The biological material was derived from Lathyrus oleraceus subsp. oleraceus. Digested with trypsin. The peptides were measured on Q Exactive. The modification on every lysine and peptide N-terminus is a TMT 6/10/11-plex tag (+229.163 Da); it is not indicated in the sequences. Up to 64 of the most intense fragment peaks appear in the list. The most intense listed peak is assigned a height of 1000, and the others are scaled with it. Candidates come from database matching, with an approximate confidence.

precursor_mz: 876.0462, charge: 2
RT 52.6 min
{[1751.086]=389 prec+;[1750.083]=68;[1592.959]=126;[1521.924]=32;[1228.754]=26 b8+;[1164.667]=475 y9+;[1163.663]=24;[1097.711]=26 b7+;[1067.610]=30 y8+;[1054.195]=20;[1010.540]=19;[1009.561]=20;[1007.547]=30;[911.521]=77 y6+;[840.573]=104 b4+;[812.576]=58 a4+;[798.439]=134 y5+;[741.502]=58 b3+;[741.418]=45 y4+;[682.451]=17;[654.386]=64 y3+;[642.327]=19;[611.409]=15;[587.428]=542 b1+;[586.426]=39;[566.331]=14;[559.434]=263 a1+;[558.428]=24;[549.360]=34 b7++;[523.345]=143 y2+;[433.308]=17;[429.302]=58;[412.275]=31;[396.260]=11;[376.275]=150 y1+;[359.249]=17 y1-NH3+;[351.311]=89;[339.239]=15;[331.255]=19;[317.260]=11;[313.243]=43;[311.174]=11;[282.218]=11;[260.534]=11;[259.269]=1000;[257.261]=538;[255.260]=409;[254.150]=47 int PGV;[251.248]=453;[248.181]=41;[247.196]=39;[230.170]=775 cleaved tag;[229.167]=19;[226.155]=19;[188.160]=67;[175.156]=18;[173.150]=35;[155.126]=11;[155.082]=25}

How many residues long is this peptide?
Number of residues: 10.

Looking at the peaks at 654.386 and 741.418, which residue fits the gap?
Gap 87.032: serine (S), residue mass 87.032.

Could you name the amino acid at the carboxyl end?
K = lysine.

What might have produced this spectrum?
KPGVIGSMFK
Reliability: near certain, 99%